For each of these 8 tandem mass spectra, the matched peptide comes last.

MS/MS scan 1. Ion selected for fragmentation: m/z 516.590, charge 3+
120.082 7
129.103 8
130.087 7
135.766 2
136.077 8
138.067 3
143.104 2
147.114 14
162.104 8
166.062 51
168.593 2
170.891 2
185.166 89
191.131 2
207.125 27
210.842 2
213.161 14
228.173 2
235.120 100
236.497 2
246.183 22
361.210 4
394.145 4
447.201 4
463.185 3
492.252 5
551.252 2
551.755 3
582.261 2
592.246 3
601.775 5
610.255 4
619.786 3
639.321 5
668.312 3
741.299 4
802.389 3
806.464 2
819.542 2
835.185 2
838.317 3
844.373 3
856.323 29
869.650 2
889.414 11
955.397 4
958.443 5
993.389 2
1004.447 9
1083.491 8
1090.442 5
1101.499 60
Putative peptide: LVPHPN[Deamidated]SYFMDVK
Confidence: 0.99
PTMs: deamidation on N6
Molecular formula: C72H106N16O20S
Protein: 40S ribosomal protein S27 (LOC113499356, A0A7E5W4Q2)
Peak labels: 235.12 int. PH | 185.17 a2 | 1101.50 y9 | 207.13 int. PH-CO | 246.18 y2 | 213.16 b2 | 147.11 y1 | 889.41 y7 | 1004.45 y8 | 129.10 y1-H2O | 1083.49 y9-H2O | 136.08 Y immonium | 130.09 y1-NH3 | 120.08 F immonium | 639.32 y5 | 492.25 y4 | 610.26 int. PN[Deamidated]SYF | 394.15 int. FMD | 741.30 int. PN[Deamidated]SYFM | 361.21 y3 | 447.20 int. PHPN[Deamidated] | 463.19 int. PN[Deamidated]SY | 668.31 y11++ | 551.76 y9++ isotope | 802.39 y6 | 619.79 y10++ | 551.25 y9++ | 228.17 y2-H2O

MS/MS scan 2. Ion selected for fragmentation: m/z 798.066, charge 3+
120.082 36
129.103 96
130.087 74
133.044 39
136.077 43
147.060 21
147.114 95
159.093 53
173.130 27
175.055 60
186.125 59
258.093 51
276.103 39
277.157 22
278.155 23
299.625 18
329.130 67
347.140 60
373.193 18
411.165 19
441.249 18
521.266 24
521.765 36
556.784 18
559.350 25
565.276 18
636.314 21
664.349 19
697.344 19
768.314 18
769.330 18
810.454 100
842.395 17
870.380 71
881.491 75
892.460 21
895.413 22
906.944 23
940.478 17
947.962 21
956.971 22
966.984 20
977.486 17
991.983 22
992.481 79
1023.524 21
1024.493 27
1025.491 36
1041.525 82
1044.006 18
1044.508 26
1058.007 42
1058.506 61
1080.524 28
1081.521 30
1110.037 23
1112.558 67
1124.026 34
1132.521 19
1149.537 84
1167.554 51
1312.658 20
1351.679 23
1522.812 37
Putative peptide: [Carbamyl]-MTALGDHTPLSLAC[Carbamidomethyl]AGGHVDVVK
Confidence: 0.90
PTMs: carbamylation on the N-terminus and carbamidomethylation on C14
Molecular formula: C101H166N30O33S2
Protein: Ankyrin repeat domain-containing protein 17 isoform X1 (LOC113496677, A0A7E5VUF2)
Peak labels: 810.45 y8 | 129.10 y1-H2O | 147.11 y1 | 1149.54 b11-H2O | 1041.53 y10 | 881.49 y9 | 130.09 y1-NH3 | 870.38 b8 | 1112.56 y11 | 329.13 b3-H2O | 347.14 b3 | 175.06 b1 | 258.09 b2-H2O | 1167.55 b11 | 276.10 b2 | 133.04 C(cam) immonium | 1522.81 y15 | 1081.52 b10 isotope | 1080.52 b10 | 1024.49 y10-NH3 | 173.13 y3++ | 559.35 y5 | 521.27 y10++ | 1351.68 b13 | 147.06 a1 | 1023.52 y20++ | 966.98 y19++ | 411.17 int. GDHT | 441.25 y9++ | 556.78 y11++ | 769.33 b7

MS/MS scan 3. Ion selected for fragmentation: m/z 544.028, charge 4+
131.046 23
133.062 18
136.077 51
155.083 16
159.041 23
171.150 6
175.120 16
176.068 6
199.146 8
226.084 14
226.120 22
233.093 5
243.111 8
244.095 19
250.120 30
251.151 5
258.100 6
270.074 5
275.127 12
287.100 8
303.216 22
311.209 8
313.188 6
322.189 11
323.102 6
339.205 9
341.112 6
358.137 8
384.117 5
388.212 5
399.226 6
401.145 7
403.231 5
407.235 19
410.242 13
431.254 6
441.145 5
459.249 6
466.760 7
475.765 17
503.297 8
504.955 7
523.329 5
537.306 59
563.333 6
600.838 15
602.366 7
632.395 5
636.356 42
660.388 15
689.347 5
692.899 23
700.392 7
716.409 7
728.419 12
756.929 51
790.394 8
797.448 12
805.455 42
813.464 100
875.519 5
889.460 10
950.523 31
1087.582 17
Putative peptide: [Carbamyl]-DQNYPGAIAIHHPNVAEKR
Confidence: 0.85
PTMs: carbamylation on the N-terminus
Molecular formula: C94H145N31O29
Protein: Protease 1 (P15636)
Peak labels: 813.46 y7 | 537.31 y15+++ | 136.08 Y immonium | 756.93 y14++ | 636.36 y11++ | 805.46 y15++ | 950.52 y8 | 131.05 a1 | 692.90 y12++ | 159.04 b1 | 226.12 int. PGA | 303.22 y2 | 407.24 y7++ | 1087.58 y9 | 475.77 y8++ | 155.08 int. PG | 175.12 y1 | 600.84 y10++ | 410.24 int. PGAIA | 728.42 y13++ | 275.13 int. HH | 322.19 int. AIH | 339.21 int. PGAI | 503.30 y4 | 243.11 int. QN | 287.10 b2 | 466.76 y8-H2O++ | 602.37 y5 | 401.15 b3 | 716.41 y6 | 504.96 y14+++ | 459.25 int. AIHH | 313.19 int. GAIA | 523.33 int. PGAIAI | 251.15 int. IH | 384.12 b3-NH3 | 270.07 b2-NH3 | 388.21 int. IHH

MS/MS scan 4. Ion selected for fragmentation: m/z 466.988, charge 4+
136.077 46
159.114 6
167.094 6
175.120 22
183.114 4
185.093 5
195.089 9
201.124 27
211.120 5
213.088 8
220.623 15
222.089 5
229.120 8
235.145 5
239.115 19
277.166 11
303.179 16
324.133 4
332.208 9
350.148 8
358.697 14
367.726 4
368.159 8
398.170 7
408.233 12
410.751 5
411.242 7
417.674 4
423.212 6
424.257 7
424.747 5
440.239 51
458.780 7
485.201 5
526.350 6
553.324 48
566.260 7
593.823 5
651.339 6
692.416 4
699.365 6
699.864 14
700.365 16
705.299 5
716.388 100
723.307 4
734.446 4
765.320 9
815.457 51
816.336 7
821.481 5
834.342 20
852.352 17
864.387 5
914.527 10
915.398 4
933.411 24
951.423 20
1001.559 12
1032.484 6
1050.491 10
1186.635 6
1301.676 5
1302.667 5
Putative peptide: VETHPN[Deamidated]GGASVVYLHQR
Confidence: 0.99
PTMs: deamidation on N6
Molecular formula: C81H125N25O26
Protein: Uncharacterized protein LOC113496134 (LOC113496134, A0A7E5VRY9)
Peak labels: 716.39 y5 | 815.46 y6 | 440.24 y3 | 553.32 y4 | 136.08 Y immonium | 201.12 a2 | 933.41 b10-H2O | 175.12 y1 | 951.42 b10 | 239.12 int. TH | 700.37 y13++ isotope | 303.18 y2 | 220.62 y3++ | 699.86 y13++ | 358.70 y5++ | 1001.56 y8 | 408.23 y6++ | 277.17 y4++ | 914.53 y7 | 1050.49 b11 | 229.12 b2 | 368.16 int. ETH | 350.15 int. HPN[Deamidated] | 213.09 int. PN[Deamidated] | 398.17 int. PN[Deamidated]GGA | 423.21 y3-NH3 | 699.37 y5-NH3 | 1186.64 y11 | 1032.48 b11-H2O | 651.34 y12++ | 864.39 b9 | 185.09 int. PN[Deamidated]-CO | 485.20 int. PN[Deamidated]GGAS | 211.12 int. TH-CO | 593.82 y11++ | 1301.68 y12

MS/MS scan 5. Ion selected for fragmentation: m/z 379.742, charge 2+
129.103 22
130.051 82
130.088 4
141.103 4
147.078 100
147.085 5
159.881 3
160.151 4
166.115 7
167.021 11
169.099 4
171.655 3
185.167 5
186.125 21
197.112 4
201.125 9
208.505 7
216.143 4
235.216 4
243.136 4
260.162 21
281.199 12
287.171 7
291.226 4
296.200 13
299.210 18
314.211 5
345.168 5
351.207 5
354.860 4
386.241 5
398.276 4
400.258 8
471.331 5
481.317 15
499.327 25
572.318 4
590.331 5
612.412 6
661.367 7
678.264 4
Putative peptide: GKITVLQ
Confidence: 0.98
PTMs: none
Molecular formula: C34H63N9O10
Protein: Protein purity of essence (LOC113494523, A0A7E5VK81)
Cleavage: one end was not made by the enzyme
Peak labels: 147.08 y1 | 130.05 y1-NH3 | 499.33 b5 | 186.13 b2 | 260.16 y2 | 299.21 b3 | 481.32 b5-H2O | 296.20 int. ITV-H2O | 281.20 b3-H2O | 201.13 int. TV | 400.26 b4 | 612.41 b6 | 471.33 a5 | 314.21 int. ITV | 243.14 y2-NH3 | 169.10 b2-NH3

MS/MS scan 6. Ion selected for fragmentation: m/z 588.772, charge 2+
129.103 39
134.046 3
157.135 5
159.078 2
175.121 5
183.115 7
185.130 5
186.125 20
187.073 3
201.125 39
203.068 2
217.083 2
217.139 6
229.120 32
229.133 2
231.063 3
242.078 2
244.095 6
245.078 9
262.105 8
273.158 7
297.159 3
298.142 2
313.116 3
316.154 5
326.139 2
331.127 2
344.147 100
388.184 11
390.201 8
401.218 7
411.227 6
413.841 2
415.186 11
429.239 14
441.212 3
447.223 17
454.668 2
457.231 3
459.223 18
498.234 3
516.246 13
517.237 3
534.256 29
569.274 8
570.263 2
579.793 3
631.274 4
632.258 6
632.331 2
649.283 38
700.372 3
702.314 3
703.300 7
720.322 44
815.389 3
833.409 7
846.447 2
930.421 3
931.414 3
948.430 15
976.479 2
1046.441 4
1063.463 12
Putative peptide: IDDIAN[Deamidated]SGKQD
Confidence: 0.99
PTMs: deamidation on N6
Molecular formula: C47H77N13O22
Protein: Receptor expression-enhancing protein (LOC113496064, A0A7E5VRP5)
Peak labels: 344.15 b3 | 720.32 y7 | 201.13 a2 | 649.28 y6 | 229.12 b2 | 534.26 y5 | 186.13 int. GK | 447.22 y4 | 948.43 y9 | 429.24 a4 | 516.25 y5-H2O | 1063.46 y10 | 388.18 int. N[Deamidated]SGK | 415.19 int. DDIA | 245.08 y2-NH3 | 390.20 y3 | 262.11 y2 | 703.30 y7-NH3 | 273.16 int. SGK | 401.22 int. SGKQ | 833.41 y8 | 632.26 y6-NH3 | 244.10 y2-H2O | 157.14 int. IA-CO | 316.15 a3 | 185.13 int. IA | 631.27 y6-H2O | 1046.44 y10-NH3 | 702.31 y7-H2O | 815.39 y8-H2O | 457.23 b4 | 231.06 int. DD | 134.05 y1 | 187.07 int. AN[Deamidated] | 931.41 y9-NH3 | 930.42 y9-H2O | 326.14 b3-H2O | 331.13 int. AN[Deamidated]SG | 203.07 int. N[Deamidated]S | 159.08 int. AN[Deamidated]-CO

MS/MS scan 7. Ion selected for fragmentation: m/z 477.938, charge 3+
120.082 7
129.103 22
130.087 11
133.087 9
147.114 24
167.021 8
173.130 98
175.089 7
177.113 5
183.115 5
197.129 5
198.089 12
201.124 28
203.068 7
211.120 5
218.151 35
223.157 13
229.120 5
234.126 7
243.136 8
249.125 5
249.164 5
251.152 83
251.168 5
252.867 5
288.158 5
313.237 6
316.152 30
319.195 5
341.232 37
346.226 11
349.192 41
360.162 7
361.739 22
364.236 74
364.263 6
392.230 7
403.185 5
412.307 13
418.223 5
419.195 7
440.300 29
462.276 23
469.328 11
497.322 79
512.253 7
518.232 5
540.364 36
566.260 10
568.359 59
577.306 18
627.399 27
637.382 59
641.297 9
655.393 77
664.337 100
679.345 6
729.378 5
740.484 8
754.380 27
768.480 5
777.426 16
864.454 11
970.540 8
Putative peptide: RAIVGASLSDIMAK
Confidence: 0.99
PTMs: none
Molecular formula: C61H110N18O19S
Protein: Large ribosomal subunit protein eL24 (LOC113500785, A0A7E5WBC6)
Cleavage: one end was not made by the enzyme
Peak labels: 664.34 y6 | 497.32 b5 | 655.39 b7 | 637.38 b7-H2O | 568.36 b6 | 349.19 y3 | 341.23 b3 | 540.36 a6 | 218.15 y2 | 316.15 int. LSD | 440.30 b4 | 201.12 y2-NH3 | 627.40 a7 | 147.11 y1 | 462.28 y4 | 129.10 y1-H2O | 577.31 y5 | 777.43 y7 | 412.31 a4 | 864.45 y8 | 130.09 y1-NH3 | 469.33 a5 | 970.54 b10 | 740.48 a8 | 360.16 int. DIM | 203.07 int. SD | 313.24 a3 | 229.12 int. DI | 319.20 b7-H2O++ | 768.48 b8 | 403.19 int. SLSD | 211.12 b2-NH3 | 288.16 int. SLS | 249.16 b5++

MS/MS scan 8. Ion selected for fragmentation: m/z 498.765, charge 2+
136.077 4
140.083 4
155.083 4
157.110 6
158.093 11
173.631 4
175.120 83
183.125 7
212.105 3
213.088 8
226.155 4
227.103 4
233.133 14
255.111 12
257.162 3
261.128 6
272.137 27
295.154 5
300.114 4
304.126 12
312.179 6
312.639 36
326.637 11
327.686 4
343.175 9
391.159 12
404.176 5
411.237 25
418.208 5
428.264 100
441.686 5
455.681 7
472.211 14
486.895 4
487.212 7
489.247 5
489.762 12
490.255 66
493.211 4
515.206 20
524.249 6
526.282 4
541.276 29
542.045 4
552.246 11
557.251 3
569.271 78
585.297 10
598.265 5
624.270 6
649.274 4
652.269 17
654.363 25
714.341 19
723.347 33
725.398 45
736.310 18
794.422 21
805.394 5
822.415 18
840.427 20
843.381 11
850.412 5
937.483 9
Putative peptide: RDAPEPGVR
Confidence: 0.99
PTMs: none
Molecular formula: C41H69N15O14
Cleavage: one end was not made by the enzyme
Peak labels: 428.26 y4 | 175.12 y1 | 569.27 b5 | 490.26 precursor-NH3++ | 725.40 y7 | 723.35 b7 | 541.28 a5 | 272.14 b2 | 411.24 y4-NH3 | 654.36 y6 | 794.42 a8 | 840.43 y8 | 822.42 b8 | 489.76 precursor-H2O++ | 255.11 b2-NH3 | 552.25 b5-NH3 | 158.09 y1-NH3 | 343.18 b3 | 157.11 y1-H2O | 805.39 b8-NH3 | 227.10 int. PE | 155.08 int. PG | 327.69 y6++ | 212.11 b4-NH3++ | 257.16 y2-NH3

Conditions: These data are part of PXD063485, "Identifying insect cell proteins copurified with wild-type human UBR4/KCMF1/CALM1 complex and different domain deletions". Sample source (organism): Trichoplusia ni. Experimental condition: strain: High Five cells; material: purified recombinant human UBR4/KCMF1/CALM1 complex with copurified insect proteins; extract: HisTrap affinity and size-exclusion purification. The digest was prepared with trypsin. Spectra were recorded on Orbitrap Exploris 480 using HCD fragmentation.